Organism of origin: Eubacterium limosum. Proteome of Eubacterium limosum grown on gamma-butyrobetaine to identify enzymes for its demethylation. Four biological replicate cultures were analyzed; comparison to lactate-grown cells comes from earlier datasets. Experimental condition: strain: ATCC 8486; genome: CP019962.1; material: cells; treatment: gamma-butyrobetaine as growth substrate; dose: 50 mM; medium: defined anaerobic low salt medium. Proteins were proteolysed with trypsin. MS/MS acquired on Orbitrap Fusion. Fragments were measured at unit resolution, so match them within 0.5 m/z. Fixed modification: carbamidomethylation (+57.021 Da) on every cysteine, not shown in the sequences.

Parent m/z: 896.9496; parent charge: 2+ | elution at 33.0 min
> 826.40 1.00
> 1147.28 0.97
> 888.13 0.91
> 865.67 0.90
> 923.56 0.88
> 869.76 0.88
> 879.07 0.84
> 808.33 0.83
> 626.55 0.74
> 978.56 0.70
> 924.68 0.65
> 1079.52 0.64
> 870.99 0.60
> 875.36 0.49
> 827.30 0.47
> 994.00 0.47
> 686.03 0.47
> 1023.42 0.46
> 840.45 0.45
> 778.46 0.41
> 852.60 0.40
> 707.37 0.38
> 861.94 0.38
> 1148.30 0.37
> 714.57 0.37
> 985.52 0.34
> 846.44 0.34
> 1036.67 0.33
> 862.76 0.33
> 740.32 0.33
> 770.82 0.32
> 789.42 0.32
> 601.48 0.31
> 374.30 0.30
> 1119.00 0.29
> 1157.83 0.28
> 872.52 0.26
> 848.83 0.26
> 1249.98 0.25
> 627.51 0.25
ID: IPYLNLTGITDENDSK
Conf.: near certain, 99%
Mods: none
Calculated mass: 1791.8891 Da
Intensity explained: 26%
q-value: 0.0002
Neutral mass: 1791.885 Da
Peak annotations:
888.13,prec-H2O(2+)
808.33,y7
978.56,y9
1079.52,y10
840.45,y15(2+)
707.37,y6
714.57,b6
601.48,b5
374.30,b3
872.52,b8